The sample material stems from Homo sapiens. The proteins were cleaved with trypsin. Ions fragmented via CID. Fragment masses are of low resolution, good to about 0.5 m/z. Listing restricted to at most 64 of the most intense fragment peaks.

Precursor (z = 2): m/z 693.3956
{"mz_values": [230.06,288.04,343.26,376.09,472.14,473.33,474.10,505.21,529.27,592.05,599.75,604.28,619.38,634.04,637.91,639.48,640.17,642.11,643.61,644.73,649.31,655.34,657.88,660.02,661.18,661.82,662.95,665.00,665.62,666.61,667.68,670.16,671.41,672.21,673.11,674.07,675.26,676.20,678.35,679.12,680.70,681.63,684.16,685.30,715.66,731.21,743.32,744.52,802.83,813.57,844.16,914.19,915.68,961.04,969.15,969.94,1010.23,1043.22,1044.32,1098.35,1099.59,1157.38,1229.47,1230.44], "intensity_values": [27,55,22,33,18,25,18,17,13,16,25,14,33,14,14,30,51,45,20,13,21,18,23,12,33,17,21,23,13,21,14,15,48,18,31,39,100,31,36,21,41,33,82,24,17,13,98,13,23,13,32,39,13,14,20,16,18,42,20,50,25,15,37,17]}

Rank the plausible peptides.
1. (tmt)-IEGLTPEEIR, 0.99

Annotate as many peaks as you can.
- y2, 288.04
- b1, 343.26
- b2, 472.14
- b3, 529.27
- b4, 642.11
- parent-H2O++, 684.16
- b5, 743.32
- b5 M+1, 744.52
- y8, 914.19
- b7, 969.15
- y9, 1043.22
- y9 M+1, 1044.32
- b8, 1098.35

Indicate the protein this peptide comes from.
Katanin p60 ATPase-containing subunit A1 (KATNA1, O75449), residues 437 to 446.

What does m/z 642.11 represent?
The annotation at m/z 642.11 is b4, which stands for the first 4 residues (IEGL), charge 1+.

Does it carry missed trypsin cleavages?
Missed sites: 0.